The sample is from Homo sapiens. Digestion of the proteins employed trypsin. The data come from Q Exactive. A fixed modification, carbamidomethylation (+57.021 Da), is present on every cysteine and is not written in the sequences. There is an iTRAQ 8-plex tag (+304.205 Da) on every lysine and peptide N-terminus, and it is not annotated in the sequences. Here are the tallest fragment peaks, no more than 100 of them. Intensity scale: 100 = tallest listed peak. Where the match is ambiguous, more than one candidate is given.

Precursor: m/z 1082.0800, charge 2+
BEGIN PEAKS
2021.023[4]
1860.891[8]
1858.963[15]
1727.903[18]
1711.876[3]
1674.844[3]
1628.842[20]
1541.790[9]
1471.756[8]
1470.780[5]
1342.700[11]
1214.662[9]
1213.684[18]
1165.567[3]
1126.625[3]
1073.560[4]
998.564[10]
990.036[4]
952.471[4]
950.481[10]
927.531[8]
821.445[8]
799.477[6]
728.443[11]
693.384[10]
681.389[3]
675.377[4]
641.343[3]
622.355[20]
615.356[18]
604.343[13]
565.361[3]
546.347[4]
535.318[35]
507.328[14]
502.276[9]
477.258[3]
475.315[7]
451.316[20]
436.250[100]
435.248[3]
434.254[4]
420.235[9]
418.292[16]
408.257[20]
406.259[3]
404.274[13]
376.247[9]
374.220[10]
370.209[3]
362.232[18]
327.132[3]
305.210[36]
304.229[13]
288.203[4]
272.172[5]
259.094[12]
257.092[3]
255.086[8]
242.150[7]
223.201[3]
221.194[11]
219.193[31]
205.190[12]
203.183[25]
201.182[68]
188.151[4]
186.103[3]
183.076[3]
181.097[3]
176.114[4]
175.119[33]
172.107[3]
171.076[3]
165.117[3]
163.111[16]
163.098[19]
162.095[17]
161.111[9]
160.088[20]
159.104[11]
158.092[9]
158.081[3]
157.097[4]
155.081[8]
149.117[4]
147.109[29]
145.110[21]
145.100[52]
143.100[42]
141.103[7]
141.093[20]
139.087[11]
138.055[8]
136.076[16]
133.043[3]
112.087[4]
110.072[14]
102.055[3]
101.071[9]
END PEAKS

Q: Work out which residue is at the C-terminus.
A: Arginine, i.e. R.

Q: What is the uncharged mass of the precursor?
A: Taking the proton mass 1.00728 off the m/z and then multiplying by 2 gives 2162.145 Da.

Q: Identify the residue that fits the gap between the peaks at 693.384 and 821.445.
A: The spacing comes out at 128.061. That corresponds to glutamine (Q), residue mass 128.059.

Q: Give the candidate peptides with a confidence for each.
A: MVSAQESQAQAILQQAR, near certain

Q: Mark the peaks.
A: {"101.071": "imm Q", "102.055": "imm E", "112.087": "imm R-NH3", "158.092": "y1-NH3", "175.119": "y1", "305.210": "tag ion", "370.209": "int LQQ", "374.220": "y3", "408.257": "a1", "436.250": "b1", "502.276": "y4", "507.328": "a2", "535.318": "b2", "604.343": "b3-H2O", "615.356": "y5", "622.355": "b3", "675.377": "b4-H2O", "693.384": "b4", "728.443": "y6", "799.477": "y7", "821.445": "b5", "927.531": "y8", "950.481": "b6", "998.564": "y9", "1073.560": "precursor-NH3^2", "1126.625": "y10", "1165.567": "b8", "1213.684": "y11", "1342.700": "y12", "1470.780": "y13", "1541.790": "y14", "1628.842": "y15", "1727.903": "y16"}

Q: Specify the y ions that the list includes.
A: y1, y3, y4, y5, y6, y7, y8, y9, y10, y11, y12, y13, y14, y15 and y16.

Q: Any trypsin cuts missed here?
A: Missed sites: 0.